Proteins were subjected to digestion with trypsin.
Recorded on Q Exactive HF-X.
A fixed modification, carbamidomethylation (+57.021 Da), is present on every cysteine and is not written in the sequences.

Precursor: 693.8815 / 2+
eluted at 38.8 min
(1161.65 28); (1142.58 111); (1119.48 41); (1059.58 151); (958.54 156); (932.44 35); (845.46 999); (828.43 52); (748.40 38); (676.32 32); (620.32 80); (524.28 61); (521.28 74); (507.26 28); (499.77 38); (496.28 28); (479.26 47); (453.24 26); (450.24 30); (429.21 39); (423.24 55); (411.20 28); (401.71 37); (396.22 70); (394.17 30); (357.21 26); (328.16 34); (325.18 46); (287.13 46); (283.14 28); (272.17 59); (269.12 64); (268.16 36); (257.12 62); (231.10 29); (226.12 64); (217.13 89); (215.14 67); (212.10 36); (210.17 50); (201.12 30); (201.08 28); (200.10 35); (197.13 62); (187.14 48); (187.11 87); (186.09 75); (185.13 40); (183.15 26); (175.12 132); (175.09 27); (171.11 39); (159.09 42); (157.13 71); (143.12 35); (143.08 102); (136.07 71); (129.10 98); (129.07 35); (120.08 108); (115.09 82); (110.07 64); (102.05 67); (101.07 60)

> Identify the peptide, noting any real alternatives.
1. AAGQTLPQVAQFR, 99%

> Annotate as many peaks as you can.
y1 +R 175.12
y3 +QF 450.24
y4 +A 521.28
y7 +PQV 845.46
y7++ 423.24
y8 +L 958.54
y9 +T 1059.58
b2 +AA 143.08
b3 +G 200.10
b4 +Q 328.16
b5 +T 429.21
y7-NH3 828.43
b5-H2O 411.20
b6-H2O 524.28
a2 115.09
int(AG) 129.07
int(VA-CO) 143.12
int(VA) 171.11
int(GQ) 186.09
int(TL-CO) 187.14
int(TL-H2O) 197.13
int(TL) 215.14
int(PQ) 226.12
int(AGQ) 257.12
int(GQT-H2O) 269.12
int(GQT) 287.13
int(PQV) 325.18
int(PQVA) 396.22
imm. Q 101.07
imm. F 120.08

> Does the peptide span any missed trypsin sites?
No.